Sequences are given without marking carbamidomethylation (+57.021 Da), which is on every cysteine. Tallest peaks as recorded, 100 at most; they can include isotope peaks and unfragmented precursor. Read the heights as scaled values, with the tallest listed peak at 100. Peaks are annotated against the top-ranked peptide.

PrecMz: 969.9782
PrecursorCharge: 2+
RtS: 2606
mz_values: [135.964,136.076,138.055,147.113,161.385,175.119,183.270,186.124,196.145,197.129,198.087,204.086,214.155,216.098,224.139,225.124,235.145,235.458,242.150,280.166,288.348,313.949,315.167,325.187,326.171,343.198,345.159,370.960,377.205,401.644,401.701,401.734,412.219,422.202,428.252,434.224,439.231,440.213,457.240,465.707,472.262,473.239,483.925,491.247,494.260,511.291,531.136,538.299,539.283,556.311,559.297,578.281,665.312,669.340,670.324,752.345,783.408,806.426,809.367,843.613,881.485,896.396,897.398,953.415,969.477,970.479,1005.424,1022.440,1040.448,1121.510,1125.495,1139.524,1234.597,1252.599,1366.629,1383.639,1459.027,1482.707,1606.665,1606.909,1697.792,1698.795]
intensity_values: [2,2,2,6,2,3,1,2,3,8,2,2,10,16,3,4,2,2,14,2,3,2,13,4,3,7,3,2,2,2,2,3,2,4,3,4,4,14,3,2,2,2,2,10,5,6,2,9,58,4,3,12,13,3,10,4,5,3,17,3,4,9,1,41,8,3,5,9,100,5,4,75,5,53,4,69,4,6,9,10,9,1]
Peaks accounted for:
mz,ion
147.113,y1+ +K
377.205,y3+ +TE
434.224,y4+ +G
491.247,y5+ +G
578.281,y6+ +S
665.312,y7+ +S
752.345,y8+ +S
809.367,y9+ +G
896.396,y10+ +S
953.415,y11+ +G
1040.448,y12+ +S
1139.524,y13+ +V
1252.599,y14+ +L
1383.639,y15+ +M
1482.707,y16+ +V
1697.792,y18+ +TN
242.150,b2+ +QL
343.198,b3+ +T
457.240,b4+ +N
556.311,b5+ +V
473.239,y5-H2O+
1022.440,y12-H2O+
1121.510,y13-H2O+
1234.597,y14-H2O+
1366.629,y15-NH3+
224.139,b2-H2O+
225.124,b2-NH3+
325.187,b3-H2O+
326.171,b3-NH3+
439.231,b4-H2O+
440.213,b4-NH3+
538.299,b5-H2O+
539.283,b5-NH3+
669.340,b6-H2O+
670.324,b6-NH3+
783.408,b7-NH3+
881.485,b8-H2O+
214.155,a2+
198.087,int. TN-H2O
216.098,int. TN
315.167,int. TNV
345.159,int. NVM
428.252,int. LTNV
897.398,y10+ isotope
1698.795,y18+ isotope
Possible peptides:
1) QLTNVMLVSGSGSSSGGTEK (0.99)
Modifications: none
Calculated monoisotopic mass: 1937.9364 Da
Mass error: +2.8 ppm
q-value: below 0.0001
From protein: Glycylpeptide N-tetradecanoyltransferase (A0A3Q0KKD2)
Protein positions: 52-71
Order not shown by the fragments: Q1-L2, T18-E19

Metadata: Species: Schistosoma mansoni. Recorded for this sample: material: esophageal fragment; time: adult, 45 days after mouse infection. Proteins were cut into peptides with trypsin.